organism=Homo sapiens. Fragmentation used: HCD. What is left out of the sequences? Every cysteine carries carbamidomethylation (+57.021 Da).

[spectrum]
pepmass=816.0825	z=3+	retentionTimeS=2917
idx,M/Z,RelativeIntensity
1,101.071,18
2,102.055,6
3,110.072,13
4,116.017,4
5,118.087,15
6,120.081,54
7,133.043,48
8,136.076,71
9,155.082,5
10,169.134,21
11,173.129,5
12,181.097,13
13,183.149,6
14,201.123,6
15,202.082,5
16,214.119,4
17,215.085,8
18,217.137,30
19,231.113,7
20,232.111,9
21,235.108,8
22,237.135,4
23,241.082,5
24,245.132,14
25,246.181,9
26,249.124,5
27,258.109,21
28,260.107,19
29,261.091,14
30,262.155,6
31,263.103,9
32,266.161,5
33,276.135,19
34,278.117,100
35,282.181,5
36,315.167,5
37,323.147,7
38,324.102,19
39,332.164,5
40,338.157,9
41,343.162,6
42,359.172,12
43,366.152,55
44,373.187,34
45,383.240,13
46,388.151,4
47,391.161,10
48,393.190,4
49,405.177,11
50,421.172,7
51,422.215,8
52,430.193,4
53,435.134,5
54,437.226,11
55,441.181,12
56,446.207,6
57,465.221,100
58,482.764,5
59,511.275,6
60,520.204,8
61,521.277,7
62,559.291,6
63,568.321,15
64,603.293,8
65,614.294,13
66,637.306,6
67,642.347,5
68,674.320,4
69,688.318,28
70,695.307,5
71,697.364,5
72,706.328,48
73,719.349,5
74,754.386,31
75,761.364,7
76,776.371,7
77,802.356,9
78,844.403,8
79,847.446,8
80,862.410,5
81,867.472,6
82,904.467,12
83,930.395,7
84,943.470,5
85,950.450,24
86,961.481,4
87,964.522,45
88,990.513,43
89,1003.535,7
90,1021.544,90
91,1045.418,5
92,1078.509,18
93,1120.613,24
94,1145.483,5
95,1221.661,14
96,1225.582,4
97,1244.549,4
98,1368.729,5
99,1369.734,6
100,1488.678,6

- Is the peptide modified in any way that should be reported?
  Yes. Present: carbamylation on the N-terminus.

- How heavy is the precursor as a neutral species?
  First m/z − 1.00728, then × 3: 2445.226 Da.

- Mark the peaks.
  118.09 [y1 +V] | 246.18 [y2 +K] | 383.24 [y3 +H] | 568.32 [y6 +GGA] | 697.36 [y7 +E] | 754.39 [y8 +G] | 867.47 [y9 +L] | 964.52 [y10 +P] | 482.76 [y10(2+)] | 1021.54 [y11 +G] | 511.28 [y11(2+)] | 1120.61 [y12 +V] | 1221.66 [y13 +T] | 1368.73 [y14 +F] | 366.15 [b3 +(carb)-GQH] | 465.22 [b4 +V] | 706.33 [b7 +PGS] | 950.45 [b9 +PF] | 1078.51 [b10 +Q] | 1225.58 [b11 +F] | 1003.54 [y11-H2O] | 688.32 [b7-H2O] | 393.19 [b8-H2O(2+)] | 338.16 [a3] | 437.23 [a4] | 155.08 [int PG] | 173.13 [int TV-CO] | 201.12 [int TV] | 231.11 [int FT-H2O] | 237.14 [int HV] | 249.12 [int FT] | 266.16 [int HK] | 276.14 [int FQ] | 323.15 [int GGAH] | 332.16 [int SPF] | 373.19 [int PFQ] | 614.29 [int PGSPFQ] | 101.07 [Imm-Q] | 102.06 [Imm-E] | 110.07 [Imm-H] | 120.08 [Imm-F] | 1369.73 [y14 13C]

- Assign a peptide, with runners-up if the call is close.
  (carb)-GQHVPGSPFQFTVGPLGEGGAHKV
Match confidence: 99%
Other contenders: -

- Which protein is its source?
  Filamin-A (FLNA, P21333), residues 2218 to 2241; number of other genes with the same peptide: 1.

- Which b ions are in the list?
  b3, b4, b7, b9, b10 and b11.

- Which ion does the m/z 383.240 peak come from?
  m/z 383.240 = y3; the last 3 residues (HKV), charge 1+.

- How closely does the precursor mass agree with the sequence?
  With a calculated m/z of 816.0803, the error comes to +2.7 ppm.